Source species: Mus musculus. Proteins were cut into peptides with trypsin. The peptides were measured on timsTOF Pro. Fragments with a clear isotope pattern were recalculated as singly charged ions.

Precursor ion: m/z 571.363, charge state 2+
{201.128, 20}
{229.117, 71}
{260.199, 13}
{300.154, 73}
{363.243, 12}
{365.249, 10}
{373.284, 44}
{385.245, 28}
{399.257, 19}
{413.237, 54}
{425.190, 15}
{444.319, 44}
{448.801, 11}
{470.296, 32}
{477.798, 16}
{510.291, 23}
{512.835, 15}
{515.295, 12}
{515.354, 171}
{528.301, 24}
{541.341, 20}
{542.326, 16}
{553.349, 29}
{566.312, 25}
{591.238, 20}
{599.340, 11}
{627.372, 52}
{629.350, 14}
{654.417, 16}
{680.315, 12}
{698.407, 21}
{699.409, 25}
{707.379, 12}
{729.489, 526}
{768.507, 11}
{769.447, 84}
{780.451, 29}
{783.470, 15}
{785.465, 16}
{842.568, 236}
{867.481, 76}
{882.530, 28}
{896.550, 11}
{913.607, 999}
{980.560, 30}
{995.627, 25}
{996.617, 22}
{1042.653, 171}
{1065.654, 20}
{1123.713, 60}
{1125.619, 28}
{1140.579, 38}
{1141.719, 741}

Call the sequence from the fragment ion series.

The 2+ precursor ion, m/z 571.363, has neutral mass 1140.711 Da.

Here is the y series, read from the C-terminus and starting from water plus a proton (19.018):
y2 260.199: +241.181 = tentatively K + L/I, order unknown
y3 373.284: +113.085 = L/I
y4 444.319: +71.035 = A
y5 515.354: +71.035 = A
y? 729.489: +214.135 = tentatively L/I + T, order unknown
y? 842.568: +113.079 = L/I
y? 913.607: +71.039 = A
y? 1042.653: +129.046 = E
Gap from the last y ion to MH+: 99.07 = V

Start at 1.007 (a proton) and follow the b series from the N-terminus:
b2 229.117: +228.110 = tentatively D + L/I, or E + V, or M + P, order unknown
b3 300.154: +71.037 = A
b4 413.237: +113.083 = L/I
b? 627.372: +214.135 = tentatively L/I + T, order unknown
b? 698.407: +71.035 = A
b? 769.447: +71.040 = A
b? 882.530: +113.083 = L/I
b? 995.627: +113.097 = L/I
Gap from the last b ion to MH+ - H2O: 128.08 = K

So far the sequence reads VEAL[214.135 Da]AALLK, with masses in place of the unread parts. L = Leu or Ile.

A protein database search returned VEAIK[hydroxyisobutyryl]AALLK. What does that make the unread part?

214.135 Da is K[hydroxyisobutyryl], whose residues add up to 214.132.
Calculated mass 1140.712 Da; observed 1140.711 Da.

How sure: good, 90%
Assigned peaks: b2 (229.12) | y2 (260.20) | b3 (300.15) | y6++ (365.25) | y3 (373.28) | a4 (385.25) | int AIK[hydroxyisobutyryl] (399.26) | b4 (413.24) | y4 (444.32) | y8-NH3++ (448.80) | int AIK[hydroxyisobutyryl]A (470.30) | y5 (515.35) | int EAIK[hydroxyisobutyryl] (528.30) | b5 (627.37) | b6 (698.41) | y6 (729.49) | b7 (769.45) | y7 (842.57) | b8 (882.53) | y8 (913.61) | b9 (995.63) | y9 (1042.65) | prec (1141.72)